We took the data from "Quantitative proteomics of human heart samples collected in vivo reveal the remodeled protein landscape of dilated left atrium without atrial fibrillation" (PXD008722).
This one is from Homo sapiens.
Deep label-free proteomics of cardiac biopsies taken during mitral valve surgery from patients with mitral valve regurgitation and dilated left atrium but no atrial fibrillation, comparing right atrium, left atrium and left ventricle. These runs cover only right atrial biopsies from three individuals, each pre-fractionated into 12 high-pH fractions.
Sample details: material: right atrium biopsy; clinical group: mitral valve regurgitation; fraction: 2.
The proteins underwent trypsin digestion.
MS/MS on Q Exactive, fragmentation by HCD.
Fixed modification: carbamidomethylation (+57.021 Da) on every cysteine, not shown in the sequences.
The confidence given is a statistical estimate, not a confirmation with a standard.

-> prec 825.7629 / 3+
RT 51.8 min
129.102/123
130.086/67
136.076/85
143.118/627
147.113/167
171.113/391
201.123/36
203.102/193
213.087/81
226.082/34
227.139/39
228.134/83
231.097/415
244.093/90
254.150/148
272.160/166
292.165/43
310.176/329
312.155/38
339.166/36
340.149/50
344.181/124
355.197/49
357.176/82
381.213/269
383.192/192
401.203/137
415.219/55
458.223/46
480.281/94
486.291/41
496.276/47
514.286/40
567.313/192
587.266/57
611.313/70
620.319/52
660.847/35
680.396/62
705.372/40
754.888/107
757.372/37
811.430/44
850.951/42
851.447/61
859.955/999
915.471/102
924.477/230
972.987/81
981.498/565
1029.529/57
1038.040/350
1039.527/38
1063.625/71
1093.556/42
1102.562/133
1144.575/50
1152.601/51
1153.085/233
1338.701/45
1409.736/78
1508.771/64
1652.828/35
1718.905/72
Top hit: AVTELNEPLSNEDRNLLSVAYK
How sure: very high, 99%
Formula: C107H175N29O38 | Theoretical neutral mass: 2474.2653 Da | Cleavages seen: 15 of 21 | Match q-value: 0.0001 | Organism: Homo sapiens
Fragment annotation:
129.102/123 = y1-18
130.086/67 = y1-17
136.076/85 = Imm-Y
143.118/627 = a2
147.113/167 = y1
171.113/391 = b2
201.123/36 = internal-VT
203.102/193 = internal-TE-28
213.087/81 = internal-TE-18
226.082/34 = internal-NE-18
227.139/39 = unassigned
228.134/83 = internal-LN
231.097/415 = internal-TE
244.093/90 = internal-NE
254.150/148 = b3-18
272.160/166 = b3
292.165/43 = y2-18
310.176/329 = y2
312.155/38 = unassigned
339.166/36 = internal-ELN-18
340.149/50 = unassigned
344.181/124 = internal-TEL
355.197/49 = unassigned
357.176/82 = internal-ELN
381.213/269 = y3
383.192/192 = b4-18
401.203/137 = b4
415.219/55 = unassigned
458.223/46 = internal-TELN
480.281/94 = y4
486.291/41 = a5
496.276/47 = b5-18
514.286/40 = b5
567.313/192 = y5
587.266/57 = unassigned
611.313/70 = unassigned
620.319/52 = unassigned
660.847/35 = unassigned
680.396/62 = y6
705.372/40 = unassigned
754.888/107 = y13^2+
757.372/37 = b7
811.430/44 = y14^2+
850.951/42 = y15-18^2+
851.447/61 = y15-17^2+
859.955/999 = y15^2+
915.471/102 = y16-18^2+
924.477/230 = y16^2+
972.987/81 = y17-17^2+
981.498/565 = y17^2+
1029.529/57 = y18-17^2+
1038.040/350 = y18^2+
1039.527/38 = b19-17^2+
1063.625/71 = y9
1093.556/42 = y19-18^2+
1102.562/133 = y19^2+
1144.575/50 = y20-17^2+
1152.601/51 = unassigned
1153.085/233 = y20^2+
1338.701/45 = unassigned
1409.736/78 = unassigned
1508.771/64 = y13
1652.828/35 = unassigned
1718.905/72 = y15